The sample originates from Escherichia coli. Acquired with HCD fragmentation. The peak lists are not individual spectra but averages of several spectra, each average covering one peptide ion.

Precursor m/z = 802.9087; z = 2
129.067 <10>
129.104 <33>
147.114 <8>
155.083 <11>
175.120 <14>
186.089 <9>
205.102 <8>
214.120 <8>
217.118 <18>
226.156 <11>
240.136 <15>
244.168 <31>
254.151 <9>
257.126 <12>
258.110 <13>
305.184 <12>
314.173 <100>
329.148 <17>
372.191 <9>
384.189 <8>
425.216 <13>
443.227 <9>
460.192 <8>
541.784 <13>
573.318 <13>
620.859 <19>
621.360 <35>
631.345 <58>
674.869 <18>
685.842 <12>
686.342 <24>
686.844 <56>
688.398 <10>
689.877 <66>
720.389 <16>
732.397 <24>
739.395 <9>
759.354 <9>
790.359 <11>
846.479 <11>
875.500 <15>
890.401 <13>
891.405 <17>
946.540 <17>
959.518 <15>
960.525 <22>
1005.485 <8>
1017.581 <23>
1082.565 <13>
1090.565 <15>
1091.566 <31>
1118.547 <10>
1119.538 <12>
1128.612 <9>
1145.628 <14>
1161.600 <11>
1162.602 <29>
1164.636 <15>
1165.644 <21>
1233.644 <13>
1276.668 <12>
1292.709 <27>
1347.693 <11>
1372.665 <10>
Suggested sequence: GAEAMQAAGLKFGEPK (near certain)
Modified residues: none; Formula: C70H113N19O22S; Theoretical neutral mass: 1603.8028 Da; Intensity explained: 20%; Bond coverage: 9 of 15; From protein: Periplasmic chaperone PpiD (ppiD, P0ADY1); Protein's organism: Escherichia coli; Stretches of unproven order: G1-A2, G9-E14
Ion assignments:
129.067 <10> "b2"
129.104 <33> "y1-H2O"
147.114 <8> "y1"
155.083 <11> "?"
175.120 <14> "?"
186.089 <9> "?"
205.102 <8> "?"
214.120 <8> "?"
217.118 <18> "?"
226.156 <11> "y2-H2O"
240.136 <15> "?"
244.168 <31> "y2"
254.151 <9> "?"
257.126 <12> "?"
258.110 <13> "b3"
305.184 <12> "?"
314.173 <100> "?"
329.148 <17> "b4"
372.191 <9> "?"
384.189 <8> "?"
425.216 <13> "?"
443.227 <9> "?"
460.192 <8> "b5"
541.784 <13> "?"
573.318 <13> "y11++"
620.859 <19> "?"
621.360 <35> "?"
631.345 <58> "?"
674.869 <18> "?"
685.842 <12> "?"
686.342 <24> "?"
686.844 <56> "?"
688.398 <10> "?"
689.877 <66> "?"
720.389 <16> "?"
732.397 <24> "?"
739.395 <9> "?"
759.354 <9> "?"
790.359 <11> "?"
846.479 <11> "?"
875.500 <15> "y8"
890.401 <13> "?"
891.405 <17> "?"
946.540 <17> "y9"
959.518 <15> "?"
960.525 <22> "?"
1005.485 <8> "?"
1017.581 <23> "y10"
1082.565 <13> "?"
1090.565 <15> "?"
1091.566 <31> "?"
1118.547 <10> "?"
1119.538 <12> "?"
1128.612 <9> "y11-NH3"
1145.628 <14> "y11"
1161.600 <11> "?"
1162.602 <29> "?"
1164.636 <15> "?"
1165.644 <21> "?"
1233.644 <13> "?"
1276.668 <12> "y12"
1292.709 <27> "?"
1347.693 <11> "?"
1372.665 <10> "?"